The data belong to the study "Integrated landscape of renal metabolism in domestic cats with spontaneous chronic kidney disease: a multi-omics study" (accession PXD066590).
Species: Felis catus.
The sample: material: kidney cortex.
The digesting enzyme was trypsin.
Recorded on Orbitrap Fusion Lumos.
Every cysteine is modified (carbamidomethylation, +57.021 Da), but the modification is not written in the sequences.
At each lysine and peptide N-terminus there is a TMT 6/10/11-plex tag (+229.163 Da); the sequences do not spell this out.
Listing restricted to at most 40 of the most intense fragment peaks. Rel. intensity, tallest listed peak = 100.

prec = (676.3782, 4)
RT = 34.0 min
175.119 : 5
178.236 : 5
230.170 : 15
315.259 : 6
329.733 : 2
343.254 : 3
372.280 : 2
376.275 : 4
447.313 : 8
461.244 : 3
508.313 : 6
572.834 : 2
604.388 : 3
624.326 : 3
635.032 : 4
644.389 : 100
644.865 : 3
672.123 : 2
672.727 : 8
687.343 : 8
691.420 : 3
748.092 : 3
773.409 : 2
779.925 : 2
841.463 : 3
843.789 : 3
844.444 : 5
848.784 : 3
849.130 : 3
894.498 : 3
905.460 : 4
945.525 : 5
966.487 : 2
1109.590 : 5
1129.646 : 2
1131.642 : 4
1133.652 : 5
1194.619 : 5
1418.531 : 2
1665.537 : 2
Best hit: KAIEDEGSEQKIPEATNR (prob. 0.99)
Modifications: only the fixed ones | Calculated monoisotopic mass: 2701.4855 Da | Precursor mass error: -0.7 ppm | Explained intensity: 28% | Bonds covered: 10 of 17 | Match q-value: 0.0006 | Organism: Felis catus | Precursor neutral mass: 2701.484 Da
Assigned peaks:
- 230.170: tag ion
- 672.727: b12^3
- 687.343: y6
- 508.313: b5^2
- 844.444: y13^2
- 175.119: y1
- 635.032: b11^3
- 461.244: y4
- 644.865: b8^2
- 748.092: b14^3
- 966.487: y15^2
- 779.925: y12^2
- 773.409: b10^2
- 329.733: b2^2
- 672.123: prec-NH3^4
- 572.834: b6^2